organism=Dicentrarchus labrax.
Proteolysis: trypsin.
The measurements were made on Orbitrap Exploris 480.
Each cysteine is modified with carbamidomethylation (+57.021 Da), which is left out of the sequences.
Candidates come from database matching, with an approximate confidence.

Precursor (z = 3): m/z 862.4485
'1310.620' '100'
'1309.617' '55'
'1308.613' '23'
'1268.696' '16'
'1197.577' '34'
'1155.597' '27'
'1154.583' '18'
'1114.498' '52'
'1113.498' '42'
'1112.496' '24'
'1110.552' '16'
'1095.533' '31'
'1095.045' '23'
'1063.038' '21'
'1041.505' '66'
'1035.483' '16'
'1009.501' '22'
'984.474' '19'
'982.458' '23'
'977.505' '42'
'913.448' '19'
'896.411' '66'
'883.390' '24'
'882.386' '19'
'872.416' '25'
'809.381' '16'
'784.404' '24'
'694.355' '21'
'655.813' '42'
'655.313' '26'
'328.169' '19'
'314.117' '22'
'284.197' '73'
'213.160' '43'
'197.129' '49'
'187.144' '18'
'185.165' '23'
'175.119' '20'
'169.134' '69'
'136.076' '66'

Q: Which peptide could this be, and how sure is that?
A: LVALPPNTDSFLYLGAEYM(ox)SIVR (99%)

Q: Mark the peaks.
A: 136.076 -> imm(Y) | 175.119 -> y1 | 185.165 -> a2 | 213.160 -> b2 | 284.197 -> b3 | 784.404 -> y6 | 896.411 -> y7-NH3 | 913.448 -> y7 | 977.505 -> y9-CH4SO | 984.474 -> y8 | 1041.505 -> y9 | 1063.038 -> y19-CH4SO^2 | 1095.045 -> y19^2 | 1154.583 -> y10 | 1155.597 -> b11 | 1268.696 -> b12
Further peaks fit a co-eluting peptide: TLQGAVSPMTDSVVSTISDATAEFR/3 at m/z 861.76, with 694.355 -> y6 | 809.381 -> y7 | 1009.501 -> y9 | 1197.577 -> y11